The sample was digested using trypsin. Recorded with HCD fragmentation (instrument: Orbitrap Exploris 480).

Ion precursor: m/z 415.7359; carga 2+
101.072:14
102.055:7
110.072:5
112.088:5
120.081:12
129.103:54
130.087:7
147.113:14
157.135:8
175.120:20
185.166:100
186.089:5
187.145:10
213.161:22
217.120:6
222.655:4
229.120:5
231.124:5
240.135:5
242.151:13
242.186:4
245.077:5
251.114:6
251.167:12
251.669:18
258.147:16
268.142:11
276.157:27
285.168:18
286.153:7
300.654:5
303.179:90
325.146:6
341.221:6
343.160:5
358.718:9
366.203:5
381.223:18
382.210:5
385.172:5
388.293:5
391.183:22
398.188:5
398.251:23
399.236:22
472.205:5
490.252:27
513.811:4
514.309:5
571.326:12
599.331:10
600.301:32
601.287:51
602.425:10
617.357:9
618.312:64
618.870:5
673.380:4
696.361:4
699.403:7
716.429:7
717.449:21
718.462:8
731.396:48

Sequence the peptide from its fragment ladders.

Precursor at m/z 415.7359 and 2+, hence neutral mass 829.457 Da.

y series from the C-terminal end, starting value H2O + H+ (19.018):
y1 147.113: +128.095 = K
y2 276.157: +129.044 = E
y3 391.183: +115.026 = D
y4 490.252: +99.069 = V
y5 618.312: +128.060 = Q
y6 731.396: +113.084 = L/I
How far from the last y ion to MH+? 99.07 = V

b ions: N-terminus first, starting mass one proton (1.007):
b2 213.161: +212.154 = a gap (could be L/I + V, in either order)
b3 341.221: +128.060 = Q

The sequence assigned to this spectrum is VLQVDEK, and its computed mass is 829.455 Da. These steps cannot tell L from I.

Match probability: 99%
Fragment assignments: y1 (147.113), y2 (276.157), y3 (391.183), y4 (490.252), y5 (618.312), y6 (731.396), y6++ (366.203), b2 (213.161), b3 (341.221), y1-H2O (129.103), y1-NH3 (130.087), y2-H2O (258.147), y5-H2O (600.301), y5-NH3 (601.287), y5-H2O++ (300.654), a2 (185.166), int(LQ) (242.151), int(DE) (245.077), int(QVD) (343.160), int(QVDE) (472.205), imm Q (101.072), imm E (102.055)